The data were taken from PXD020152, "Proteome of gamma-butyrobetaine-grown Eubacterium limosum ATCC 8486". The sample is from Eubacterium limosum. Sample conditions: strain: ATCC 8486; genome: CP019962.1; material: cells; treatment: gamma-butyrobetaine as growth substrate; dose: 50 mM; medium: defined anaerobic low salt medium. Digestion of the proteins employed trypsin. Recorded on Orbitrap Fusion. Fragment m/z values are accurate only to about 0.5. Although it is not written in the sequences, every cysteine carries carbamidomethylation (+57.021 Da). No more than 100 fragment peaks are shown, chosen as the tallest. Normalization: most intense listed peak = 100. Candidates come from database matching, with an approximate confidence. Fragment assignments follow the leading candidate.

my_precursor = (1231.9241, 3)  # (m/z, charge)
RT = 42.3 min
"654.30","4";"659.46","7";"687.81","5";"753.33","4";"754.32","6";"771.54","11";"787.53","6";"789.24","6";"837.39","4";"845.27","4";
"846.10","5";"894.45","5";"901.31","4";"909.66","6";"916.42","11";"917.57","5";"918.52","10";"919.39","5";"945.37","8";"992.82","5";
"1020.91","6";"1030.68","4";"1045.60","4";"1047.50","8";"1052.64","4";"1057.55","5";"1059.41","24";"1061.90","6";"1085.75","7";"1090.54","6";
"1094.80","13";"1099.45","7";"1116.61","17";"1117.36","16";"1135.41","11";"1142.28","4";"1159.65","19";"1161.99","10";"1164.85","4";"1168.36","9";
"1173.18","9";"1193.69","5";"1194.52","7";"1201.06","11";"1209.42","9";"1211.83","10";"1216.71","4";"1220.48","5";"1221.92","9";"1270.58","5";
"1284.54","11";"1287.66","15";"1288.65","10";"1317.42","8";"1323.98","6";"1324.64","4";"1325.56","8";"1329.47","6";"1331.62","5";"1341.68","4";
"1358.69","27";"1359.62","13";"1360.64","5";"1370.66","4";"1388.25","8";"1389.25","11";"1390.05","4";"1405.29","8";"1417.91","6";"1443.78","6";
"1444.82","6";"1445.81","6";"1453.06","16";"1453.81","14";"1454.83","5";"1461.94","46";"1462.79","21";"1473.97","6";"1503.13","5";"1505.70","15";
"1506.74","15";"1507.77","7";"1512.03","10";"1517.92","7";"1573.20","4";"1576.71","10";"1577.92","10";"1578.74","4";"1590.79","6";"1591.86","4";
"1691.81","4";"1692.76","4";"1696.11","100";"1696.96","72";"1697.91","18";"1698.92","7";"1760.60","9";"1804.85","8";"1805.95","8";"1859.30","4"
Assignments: 659.46 y6, 787.53 y7 +Q, 916.42 y8 +E, 1045.60 y9 +E, 1159.65 y10 +N, 1287.66 y11 +Q, 1358.69 y12 +A, 1505.70 y13 +F, 1576.71 y14 +A, 909.66 y16^2 +QI, 945.37 y17^2 +A, 1116.61 y20^2 +ETL, 1173.18 y21^2 +I, 1388.25 y25^2, 1461.94 y26^2 +F, 771.54 b7, 918.52 b8 +F, 1047.50 b9 +E, 1590.79 b14, 1691.81 b15 +T, 1804.85 b16 +L, 1059.41 b19^2 +AQI, 1094.80 b20^2 +A, 1168.36 b21^2 +F, 1389.25 b25^2, 1517.92 b27^2 +EQ, 1696.11 b30^2 +ENI, 1270.58 y11-17, 1341.68 y12-17, 1331.62 b12-17, 1443.78 b13-18, 917.57 y8 iso1, 919.39 b8 iso1, 1288.65 y11 iso1, 1359.62 y12 iso1, 1506.74 y13 iso1, 1591.86 b14 iso1, 1692.76 b15 iso1, 1805.95 b16 iso1
Best hit: TEDVNLVFEDDAIETLAQIAFAQNEEQENIGAR selected as M+1 - 85%; else TEDVDLVFEDDAIETLAQIAFAQNEEQENIGAR - 5%
The fragments do not clearly separate these candidates.
Modifications: none
Observed mass: 3692.750 Da (M+1 peak)